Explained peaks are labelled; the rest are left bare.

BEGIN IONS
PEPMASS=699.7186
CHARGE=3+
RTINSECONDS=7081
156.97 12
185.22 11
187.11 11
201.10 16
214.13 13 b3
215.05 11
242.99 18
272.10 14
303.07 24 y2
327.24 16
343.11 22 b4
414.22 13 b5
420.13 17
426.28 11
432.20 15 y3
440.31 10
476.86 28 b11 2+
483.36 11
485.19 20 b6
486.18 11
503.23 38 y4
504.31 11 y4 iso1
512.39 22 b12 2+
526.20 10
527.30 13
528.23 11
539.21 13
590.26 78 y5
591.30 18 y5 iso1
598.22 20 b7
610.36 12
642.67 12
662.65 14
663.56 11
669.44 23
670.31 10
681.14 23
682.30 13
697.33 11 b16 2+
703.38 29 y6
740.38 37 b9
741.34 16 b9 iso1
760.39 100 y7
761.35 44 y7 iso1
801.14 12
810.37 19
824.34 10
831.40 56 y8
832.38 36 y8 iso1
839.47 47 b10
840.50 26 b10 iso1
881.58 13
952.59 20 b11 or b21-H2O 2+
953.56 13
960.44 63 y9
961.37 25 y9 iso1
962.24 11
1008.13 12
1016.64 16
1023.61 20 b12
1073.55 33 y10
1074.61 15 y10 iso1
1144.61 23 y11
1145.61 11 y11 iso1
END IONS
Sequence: AAAEAALAAVLALEAGLSAEQR at M+1, probability 0.90
Theoretical neutral mass: 2095.1273 Da
Intensity explained: 68%
Order not shown by the fragments: Q21-R22

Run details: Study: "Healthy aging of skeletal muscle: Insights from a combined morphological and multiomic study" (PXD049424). The sample was obtained from Homo sapiens. Recorded for this sample: material: skeletal muscle biopsy; clinical group: healthy (no neuromuscular disorder); extract: whole tissue protein lysate, tryptic digest. Proteins were subjected to digestion with trypsin. Acquisition details: instrument Orbitrap Fusion Lumos, fragmentation HCD. Fragment m/z values are accurate only to about 0.5.